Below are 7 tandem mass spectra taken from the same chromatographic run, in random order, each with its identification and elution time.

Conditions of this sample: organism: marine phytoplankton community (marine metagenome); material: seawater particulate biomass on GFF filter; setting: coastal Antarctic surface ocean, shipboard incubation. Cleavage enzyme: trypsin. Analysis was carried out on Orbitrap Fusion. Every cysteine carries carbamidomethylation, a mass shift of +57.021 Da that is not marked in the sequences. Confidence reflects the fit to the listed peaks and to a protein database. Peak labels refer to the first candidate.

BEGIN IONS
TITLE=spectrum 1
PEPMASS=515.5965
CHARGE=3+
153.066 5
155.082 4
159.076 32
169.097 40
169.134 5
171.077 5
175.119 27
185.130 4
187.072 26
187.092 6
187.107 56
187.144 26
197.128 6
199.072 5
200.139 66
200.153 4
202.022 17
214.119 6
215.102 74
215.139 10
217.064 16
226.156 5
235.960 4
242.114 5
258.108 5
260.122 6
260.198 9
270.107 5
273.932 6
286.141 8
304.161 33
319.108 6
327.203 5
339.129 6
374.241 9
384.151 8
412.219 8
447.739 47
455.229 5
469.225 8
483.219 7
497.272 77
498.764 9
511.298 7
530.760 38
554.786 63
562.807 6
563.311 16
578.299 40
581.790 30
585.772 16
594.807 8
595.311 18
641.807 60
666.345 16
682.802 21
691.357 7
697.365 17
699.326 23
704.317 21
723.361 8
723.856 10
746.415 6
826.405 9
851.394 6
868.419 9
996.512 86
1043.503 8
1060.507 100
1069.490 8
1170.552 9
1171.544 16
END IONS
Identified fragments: a2 (187.107); b2 (215.102); int(DAA) (258.108); y2 (260.198); int(PGD) (270.107); b3 (286.141); int(GM(+15.99)N) (319.108); y3 (374.241); int(PGDN) (384.151); int(PGDNV) (483.219); y10-CH4SO^2 (498.764); y10^2 (530.760); y11-CH4SO^2 (562.807); y5 (578.299); y11^2 (594.807); y14-CH4SO^2 (691.357); y14^2 (723.361); y14^2+i (723.856); b9-NH3 (851.394); b9 (868.419); y10-CH4SO (996.512); y10 (1060.507); b12 (1171.544)
Best candidate: VDAAKPGDNVGM(+15.99)NIK [very high, 99%]
RT: 34.9 min

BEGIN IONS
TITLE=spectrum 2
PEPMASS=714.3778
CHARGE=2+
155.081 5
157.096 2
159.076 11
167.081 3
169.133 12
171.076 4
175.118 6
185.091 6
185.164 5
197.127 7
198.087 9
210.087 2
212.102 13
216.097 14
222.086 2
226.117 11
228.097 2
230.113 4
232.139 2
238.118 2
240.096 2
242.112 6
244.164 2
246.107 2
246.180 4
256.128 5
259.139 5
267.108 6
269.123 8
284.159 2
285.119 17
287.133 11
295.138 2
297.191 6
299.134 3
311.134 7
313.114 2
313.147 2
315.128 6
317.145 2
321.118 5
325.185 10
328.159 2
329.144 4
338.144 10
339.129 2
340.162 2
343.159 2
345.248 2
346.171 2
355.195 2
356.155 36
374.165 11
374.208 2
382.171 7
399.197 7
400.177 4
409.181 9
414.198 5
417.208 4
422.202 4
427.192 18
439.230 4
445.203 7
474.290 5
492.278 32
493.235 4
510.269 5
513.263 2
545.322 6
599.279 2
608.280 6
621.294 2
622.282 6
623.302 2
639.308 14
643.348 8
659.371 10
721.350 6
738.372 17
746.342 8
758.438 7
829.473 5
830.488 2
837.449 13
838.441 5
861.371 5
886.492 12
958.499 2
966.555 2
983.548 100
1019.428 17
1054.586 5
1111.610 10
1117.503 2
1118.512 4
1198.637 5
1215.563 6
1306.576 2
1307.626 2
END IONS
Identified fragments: int(PG) (155.081); b2 (159.076); int(ASG-H2O) (198.087); b3-H2O (212.102); int(ASG) (216.097); int(GAP) (226.117); int(SAS-H2O) (228.097); b3 (230.113); int(SAS) (246.107); y2 (246.180); int(ASGA) (287.133); b4-H2O (299.134); int(SGAP) (313.147); int(NAE) (315.128); b4 (317.145); int(PGAV) (325.185); y3 (345.248); a5 (346.171); b5-H2O (356.155); b5 (374.165); int(VNAE) (414.198); a6 (417.208); b6-H2O (427.192); int(PGAVN) (439.230); b6 (445.203); y4 (474.290); y10^2 (492.278); int(PGAVNA) (510.269); y5 (545.322); b8 (599.279); y6 (659.371); y7 (758.438); y8 (829.473); y9 (886.492); y10 (983.548); y11 (1054.586); y12 (1111.610); y13 (1198.637)
Best candidate: ASASGAPGAVNAEVVK [very high, 99%]
RT: 52.8 min

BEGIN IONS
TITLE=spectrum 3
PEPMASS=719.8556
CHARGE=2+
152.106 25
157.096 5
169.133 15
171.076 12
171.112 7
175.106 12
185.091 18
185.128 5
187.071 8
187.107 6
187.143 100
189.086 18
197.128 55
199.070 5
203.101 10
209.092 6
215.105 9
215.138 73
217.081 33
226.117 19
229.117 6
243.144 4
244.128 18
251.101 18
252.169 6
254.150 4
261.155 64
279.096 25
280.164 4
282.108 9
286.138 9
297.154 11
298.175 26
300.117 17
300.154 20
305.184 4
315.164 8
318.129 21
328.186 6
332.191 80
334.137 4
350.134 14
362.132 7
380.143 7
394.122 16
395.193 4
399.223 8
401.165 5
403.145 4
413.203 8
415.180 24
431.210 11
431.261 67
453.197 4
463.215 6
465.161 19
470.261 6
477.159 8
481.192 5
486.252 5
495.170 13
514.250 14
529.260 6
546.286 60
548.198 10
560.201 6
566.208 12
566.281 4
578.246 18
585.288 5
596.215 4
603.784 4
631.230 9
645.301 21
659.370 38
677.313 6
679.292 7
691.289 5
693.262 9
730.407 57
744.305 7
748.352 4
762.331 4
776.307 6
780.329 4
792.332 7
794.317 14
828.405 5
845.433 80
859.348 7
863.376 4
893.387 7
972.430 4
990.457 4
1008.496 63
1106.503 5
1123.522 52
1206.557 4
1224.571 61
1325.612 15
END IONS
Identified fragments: int(VA) (171.112); int(TT-CO) (175.106); int(TT-H2O) (185.091); int(AL) (185.128); int(DA) (187.071); a2 (187.143); int(TD-CO) (189.086); b2-H2O (197.128); int(TD-H2O) (199.070); int(TT) (203.101); b2 (215.138); int(TD) (217.081); int(LD) (229.117); y2-H2O (243.144); y2-NH3 (244.128); int(DY-CO) (251.101); y2 (261.155); int(DY) (279.096); int(DVA) (286.138); b3-H2O (298.175); int(TTD-H2O) (300.117); int(DAL) (300.154); y3-NH3 (315.164); int(TTD) (318.129); int(LDV) (328.186); y3 (332.191); int(YDA) (350.134); int(TDY-H2O) (362.132); int(TDY) (380.143); int(DYD) (394.122); int(ALDV) (399.223); b4-H2O (413.203); int(DALD) (415.180); b4 (431.210); y4 (431.261); int(YDAL) (463.215); int(DYDA) (465.161); int(TTDY) (481.192); int(TDYD) (495.170); y5-NH3 (529.260); y5 (546.286); y11-H2O^2 (603.784); y6 (659.370); b6-H2O (691.289); y7 (730.407); b7-H2O (762.331); y8-NH3 (828.405); y8 (845.433); y9 (1008.496); y10-NH3 (1106.503); y10 (1123.522); y11-H2O (1206.557); y11 (1224.571); y12 (1325.612)
Best candidate: LTTDYDALDVANK [very high, 99%]
RT: 95.0 min

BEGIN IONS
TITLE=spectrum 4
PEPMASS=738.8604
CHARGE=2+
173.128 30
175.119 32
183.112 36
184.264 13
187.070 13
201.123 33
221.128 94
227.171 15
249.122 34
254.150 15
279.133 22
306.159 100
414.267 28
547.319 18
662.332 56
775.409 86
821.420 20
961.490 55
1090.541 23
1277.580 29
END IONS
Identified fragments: a2 (173.128); y1 (175.119); b2-H2O (183.112); int(AD) (187.070); b2 (201.123); b3-H2O (254.150); y2 (306.159); y5 (662.332); y6 (775.409); y7 (961.490); y8 (1090.541)
Best candidate: VTADEWILQDMR [very high, 99%]
RT: 155.5 min

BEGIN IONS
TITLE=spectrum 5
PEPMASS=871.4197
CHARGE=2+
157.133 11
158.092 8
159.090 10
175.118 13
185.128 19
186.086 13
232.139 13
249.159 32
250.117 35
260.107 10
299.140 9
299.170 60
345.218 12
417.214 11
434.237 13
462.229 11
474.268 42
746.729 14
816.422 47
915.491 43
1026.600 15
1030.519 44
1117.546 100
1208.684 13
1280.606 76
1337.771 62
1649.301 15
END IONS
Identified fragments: a2 (157.133); y1-NH3 (158.092); y1 (175.118); b2 (185.128); int(AN) (186.086); y2 (232.139); b3 (299.170); y3 (345.218); a4 (434.237); b4 (462.229); y4 (474.268); y7 (816.422); y8 (915.491); y9 (1030.519); y10 (1117.546); y11 (1280.606)
Best candidate: LANYYSDVNIDEIGR [very high, 99%]
RT: 128.6 min

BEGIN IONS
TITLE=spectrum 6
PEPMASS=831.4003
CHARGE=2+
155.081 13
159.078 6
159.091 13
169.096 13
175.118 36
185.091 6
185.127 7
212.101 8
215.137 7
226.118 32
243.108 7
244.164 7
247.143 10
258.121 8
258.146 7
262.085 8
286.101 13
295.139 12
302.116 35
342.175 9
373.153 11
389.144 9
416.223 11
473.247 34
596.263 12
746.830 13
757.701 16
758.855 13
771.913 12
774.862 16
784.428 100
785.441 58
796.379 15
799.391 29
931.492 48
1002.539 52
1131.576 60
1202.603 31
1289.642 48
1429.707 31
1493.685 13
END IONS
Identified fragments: int(PG) (155.081); int(SA) (159.078); b2 (169.096); y1 (175.118); int(PS) (185.091); int(GGP) (212.101); int(TL) (215.137); b3 (226.118); int(PGM(+15.99)) (302.116); y3-NH3 (342.175); b4 (373.153); y4 (416.223); y5 (473.247); b7-CH4SO (596.263); y8 (784.428); y9 (931.492); y10 (1002.539); y11 (1131.576); y12 (1202.603); y13 (1289.642); y15-CH4SO (1429.707)
Best candidate: APGM(+15.99)SAEAFPTLGGPSR [very high, 99%]
RT: 96.2 min

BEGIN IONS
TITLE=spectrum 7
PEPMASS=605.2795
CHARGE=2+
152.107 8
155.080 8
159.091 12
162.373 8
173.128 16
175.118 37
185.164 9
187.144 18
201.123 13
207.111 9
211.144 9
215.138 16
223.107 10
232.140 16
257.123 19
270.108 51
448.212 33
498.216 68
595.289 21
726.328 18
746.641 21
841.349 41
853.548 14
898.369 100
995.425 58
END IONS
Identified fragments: int(PG) (155.080); y1 (175.118); a2 (187.144); b2 (215.138); y2 (232.140); int(PGD) (270.108); y4 (448.212); y9^2 (498.216); y5 (595.289); y6 (726.328); y7 (841.349); y8 (898.369); y9 (995.425)
Best candidate: LTPGDMFSEGR [very high, 99%]
RT: 103.1 min